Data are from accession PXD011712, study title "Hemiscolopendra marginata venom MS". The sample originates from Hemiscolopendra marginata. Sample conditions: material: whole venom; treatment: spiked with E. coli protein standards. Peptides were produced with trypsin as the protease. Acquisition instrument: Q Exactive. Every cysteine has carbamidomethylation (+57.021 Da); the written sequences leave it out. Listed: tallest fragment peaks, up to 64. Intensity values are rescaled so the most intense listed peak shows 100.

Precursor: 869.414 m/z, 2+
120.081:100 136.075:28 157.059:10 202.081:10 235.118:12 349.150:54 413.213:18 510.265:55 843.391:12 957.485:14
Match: NSFYAQALGEFPHEK
Probability: 90%
Calculated monoisotopic mass: 1736.8158 Da; Explained intensity: 92%; Backbone bonds with an ion: 5 of 14; Observed mass: 1736.813 Da; Order taken from the database: N1-S2, Y4-L8, G9-F11, H13-K15
Fragment assignments: 120.081 (imm F), 136.075 (imm Y), 202.081 (b2), 235.118 (internal PH), 349.150 (b3), 413.213 (y3), 510.265 (y4), 843.391 (y7)